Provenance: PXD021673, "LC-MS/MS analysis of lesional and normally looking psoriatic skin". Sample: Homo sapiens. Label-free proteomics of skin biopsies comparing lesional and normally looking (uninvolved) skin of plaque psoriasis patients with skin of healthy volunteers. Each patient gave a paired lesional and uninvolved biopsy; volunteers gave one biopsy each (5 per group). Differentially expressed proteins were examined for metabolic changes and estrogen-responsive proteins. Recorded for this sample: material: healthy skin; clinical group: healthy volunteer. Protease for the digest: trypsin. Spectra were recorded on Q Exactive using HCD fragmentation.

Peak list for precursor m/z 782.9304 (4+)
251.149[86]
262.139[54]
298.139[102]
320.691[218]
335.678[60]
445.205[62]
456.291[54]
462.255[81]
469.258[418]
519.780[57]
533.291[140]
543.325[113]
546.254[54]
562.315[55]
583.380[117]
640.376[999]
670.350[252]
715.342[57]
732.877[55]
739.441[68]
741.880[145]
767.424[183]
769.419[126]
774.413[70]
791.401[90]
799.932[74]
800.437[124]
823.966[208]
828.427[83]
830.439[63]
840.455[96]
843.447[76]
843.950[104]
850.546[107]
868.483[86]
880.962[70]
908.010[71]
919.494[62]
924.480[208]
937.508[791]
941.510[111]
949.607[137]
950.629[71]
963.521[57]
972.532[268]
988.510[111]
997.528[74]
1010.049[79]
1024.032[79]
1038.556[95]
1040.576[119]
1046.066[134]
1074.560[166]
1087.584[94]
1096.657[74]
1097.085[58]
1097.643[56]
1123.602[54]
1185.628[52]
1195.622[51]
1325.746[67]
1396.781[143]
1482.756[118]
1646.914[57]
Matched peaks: y4 (456.291), y5 +S (543.325), y6 +P (640.376), y6^2 (320.691), y7 +V (739.441), y8 +E (868.483), y9 +E (997.528), b5 (583.380), b8 +PGL (850.546), b9 +V (949.607), b10 +F (1096.657), b17^2 (1010.049), b20^2 +LEE (1195.622), b21^3 +V (830.439), b16-NH3^2 (937.508)
ID: VLEKLPGLVFLYM[Oxidation]EKNQLEEVPSALPR, highly likely
PTMs: oxidation on M13
Elemental formula: C144H234N34O41S
Calculated mass: 3127.6991 Da
Explained intensity: 37%
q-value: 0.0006
Protein match: Prolargin (PRELP, P51888)
Position in protein: 145-171
Neutral mass: 3127.692 Da